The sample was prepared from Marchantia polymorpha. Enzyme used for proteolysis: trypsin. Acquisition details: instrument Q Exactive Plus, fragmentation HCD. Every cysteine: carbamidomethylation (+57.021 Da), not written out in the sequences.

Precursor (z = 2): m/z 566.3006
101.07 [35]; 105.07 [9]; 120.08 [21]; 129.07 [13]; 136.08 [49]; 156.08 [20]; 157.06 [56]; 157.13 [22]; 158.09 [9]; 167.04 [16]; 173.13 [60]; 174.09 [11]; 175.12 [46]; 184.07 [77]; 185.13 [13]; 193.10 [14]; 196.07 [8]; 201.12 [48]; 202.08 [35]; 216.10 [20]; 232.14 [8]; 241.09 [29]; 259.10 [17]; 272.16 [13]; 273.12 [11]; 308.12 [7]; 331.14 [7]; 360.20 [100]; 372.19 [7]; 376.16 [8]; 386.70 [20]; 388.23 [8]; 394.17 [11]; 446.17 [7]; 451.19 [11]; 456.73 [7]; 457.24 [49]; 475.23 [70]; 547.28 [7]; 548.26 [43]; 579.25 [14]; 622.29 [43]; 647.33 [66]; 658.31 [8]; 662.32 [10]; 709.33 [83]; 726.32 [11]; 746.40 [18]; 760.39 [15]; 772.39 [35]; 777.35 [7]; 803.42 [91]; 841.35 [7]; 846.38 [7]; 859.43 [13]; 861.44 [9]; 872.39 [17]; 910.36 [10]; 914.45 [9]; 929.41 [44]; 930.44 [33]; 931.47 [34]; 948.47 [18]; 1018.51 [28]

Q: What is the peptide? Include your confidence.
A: ISQGVVCNVR
How sure: 99%
Other possibilities: none close

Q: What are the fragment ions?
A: y1 at 175.12, y3 at 388.23, y4 at 548.26, y5 at 647.33, y6 at 746.40, y7 at 803.42, y8 at 931.47, y9 at 1018.51, b2 at 201.12, y1-NH3 at 158.09, y8-NH3 at 914.45, a2 at 173.13, int. SQG at 273.12, int. SQGV at 372.19, imm. Q at 101.07